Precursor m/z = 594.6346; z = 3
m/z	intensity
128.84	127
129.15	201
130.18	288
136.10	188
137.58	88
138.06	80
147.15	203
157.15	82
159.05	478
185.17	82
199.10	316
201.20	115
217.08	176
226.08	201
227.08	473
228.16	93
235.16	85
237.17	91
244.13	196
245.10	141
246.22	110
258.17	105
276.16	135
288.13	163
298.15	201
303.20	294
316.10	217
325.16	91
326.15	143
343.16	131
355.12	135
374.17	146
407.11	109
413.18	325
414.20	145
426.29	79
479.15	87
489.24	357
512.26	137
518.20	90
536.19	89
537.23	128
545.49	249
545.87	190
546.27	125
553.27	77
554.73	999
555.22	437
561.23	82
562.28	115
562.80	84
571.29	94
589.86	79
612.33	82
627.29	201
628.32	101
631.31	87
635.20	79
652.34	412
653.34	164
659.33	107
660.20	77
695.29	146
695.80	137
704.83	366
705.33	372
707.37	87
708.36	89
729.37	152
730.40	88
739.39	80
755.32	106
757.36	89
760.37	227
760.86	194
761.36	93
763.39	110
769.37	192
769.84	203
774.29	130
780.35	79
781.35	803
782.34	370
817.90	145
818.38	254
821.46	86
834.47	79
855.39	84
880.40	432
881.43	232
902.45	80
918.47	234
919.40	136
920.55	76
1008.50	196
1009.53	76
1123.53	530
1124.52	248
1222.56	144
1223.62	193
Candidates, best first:
- FPEWVDKVEYWGVK, probability 0.99
Elemental formula: C88H120N18O22 | Calculated monoisotopic mass: 1780.8825 Da | Error: -0.3 ppm | Organism: Trichodesmium erythraeum | Observed mass: 1780.882 Da
Peak annotations: 781.35 [y6] | 1123.53 [y9] | 159.05 [Imm-W] | 227.08 [b2-H2O] | 880.40 [y7] | 652.34 [y5] | 705.33 [y11^2+] | 782.34 [y6 13C] | 489.24 [y4] | 303.20 [y3] | 1124.52 [y9 13C] | 881.43 [y7 13C] | 147.15 [y1] | 769.84 [y12^2+] | 1008.50 [y8] | 136.10 [Imm-Y] | 217.08 [a2] | 653.34 [y5 13C] | 374.17 [b3] | 817.90 [y13^2+] | 1222.56 [y10] | 774.29 [b6] | 562.28 [y9^2+] | 763.39 [y6-H2O] | 659.33 [b5] | 631.31 [a5] | 902.45 [b7] | 635.20 [y5-NH3] | 553.27 [y9-H2O^2+] | 1009.53 [y8 13C]

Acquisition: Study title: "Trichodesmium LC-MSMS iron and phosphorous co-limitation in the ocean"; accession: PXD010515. Origin (species): Trichodesmium erythraeum IMS101. Sample conditions: strain: IMS101. Protein cleavage by trypsin. MS used: Orbitrap Fusion. Fragment m/z values are accurate only to about 0.5.